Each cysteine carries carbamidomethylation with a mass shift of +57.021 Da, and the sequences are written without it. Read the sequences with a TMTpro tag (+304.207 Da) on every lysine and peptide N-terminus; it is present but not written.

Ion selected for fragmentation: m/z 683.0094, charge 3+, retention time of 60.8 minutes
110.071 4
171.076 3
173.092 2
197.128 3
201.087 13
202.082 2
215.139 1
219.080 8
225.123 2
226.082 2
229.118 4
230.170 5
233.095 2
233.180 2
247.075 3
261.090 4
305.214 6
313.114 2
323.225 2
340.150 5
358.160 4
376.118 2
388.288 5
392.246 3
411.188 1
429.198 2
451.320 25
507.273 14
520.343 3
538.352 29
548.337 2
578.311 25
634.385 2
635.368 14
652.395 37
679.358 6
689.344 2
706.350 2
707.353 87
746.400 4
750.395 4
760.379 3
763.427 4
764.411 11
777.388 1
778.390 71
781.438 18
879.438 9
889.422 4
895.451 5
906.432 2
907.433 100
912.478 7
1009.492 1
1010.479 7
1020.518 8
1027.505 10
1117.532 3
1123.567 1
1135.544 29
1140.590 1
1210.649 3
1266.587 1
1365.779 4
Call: SDAEAEIDMENSK
How sure: near certain, 99%
Formula: C72[13C]14H141N17[15N]4O33S
Theoretical neutral mass: 2046.0072 Da
Precursor error: -0.4 ppm
Bond coverage: 12 of 12
From protein: Talin 2 (Tln2, D3ZA84)
Location: 847-859
Species: Rattus norvegicus
Fragment annotation:
907.433,b6
707.353,b4
778.390,b5
652.395,y3
538.352,y2
1135.544,b8
451.320,y1
578.311,b3
781.438,y4
507.273,b2
635.368,y3-NH3
201.087,internal AE
764.411,y4-NH3
1027.505,y6
879.438,a6
219.080,internal DM-CO
1020.518,b7
912.478,y5
1010.479,y6-NH3
305.214,whole tag
679.358,a4
340.150,internal EID-H2O
895.451,y5-NH3
889.422,b6-H2O
229.118,internal ID
763.427,y4-H2O
261.090,internal ME
750.395,a5
358.160,internal EID
760.379,b5-H2O
247.075,internal DM
520.343,y2-H2O
392.246,b1
1117.532,b8-H2O
689.344,b4-H2O
634.385,y3-H2O
233.095,internal ME-CO
429.198,internal AEID
173.092,internal AE-CO
376.118,internal DME
202.082,internal NS
1266.587,b9
1140.590,y7
1009.492,y6-H2O
1123.567,y7-NH3

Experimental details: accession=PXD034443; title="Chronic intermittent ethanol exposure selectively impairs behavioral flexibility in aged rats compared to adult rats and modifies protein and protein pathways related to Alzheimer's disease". This sample is of Rattus norvegicus origin. Experimental condition: material: hippocampus; time: young adult (8 weeks old at start); tmt mix: ethanol gavage and water gavage rats; fraction: 6. Proteins were subjected to digestion with trypsin. Mass spectrometer: Q Exactive HF.